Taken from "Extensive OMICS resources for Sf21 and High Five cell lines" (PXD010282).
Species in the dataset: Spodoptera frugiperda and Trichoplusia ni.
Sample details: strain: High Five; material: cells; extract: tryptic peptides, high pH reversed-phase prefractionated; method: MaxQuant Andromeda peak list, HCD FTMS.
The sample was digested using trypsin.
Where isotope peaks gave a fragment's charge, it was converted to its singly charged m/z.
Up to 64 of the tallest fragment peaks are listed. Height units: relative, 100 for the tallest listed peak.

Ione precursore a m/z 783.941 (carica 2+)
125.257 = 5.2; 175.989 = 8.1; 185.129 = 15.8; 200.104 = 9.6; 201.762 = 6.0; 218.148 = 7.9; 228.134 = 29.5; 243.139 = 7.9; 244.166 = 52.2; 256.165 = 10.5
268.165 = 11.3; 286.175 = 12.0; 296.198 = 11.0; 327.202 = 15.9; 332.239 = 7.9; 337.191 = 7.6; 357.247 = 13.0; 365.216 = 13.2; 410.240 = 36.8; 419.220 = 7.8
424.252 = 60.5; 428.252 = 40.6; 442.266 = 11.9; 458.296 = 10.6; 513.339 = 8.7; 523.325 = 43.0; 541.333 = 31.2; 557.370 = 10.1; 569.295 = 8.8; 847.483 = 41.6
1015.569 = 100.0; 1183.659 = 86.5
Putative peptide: ALAQPAPAPPAPAAPAR
Assignment confidence: good, 90%
Other possibilities: nothing close
PTMs: none | Molecular formula: C71H115N21O19 | Explained intensity: 39% | Backbone bonds with an ion: 5 of 16 | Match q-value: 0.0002 | Precursor neutral mass: 1565.867 Da
Assignments:
| m/z | ion |
|---|---|
| 1015.569 | y11 |
| 1183.659 | y13 |
| 847.483 | y9 |
| 410.240 | int(LAQP) |
| 185.129 | b2 |
| 256.165 | b3 |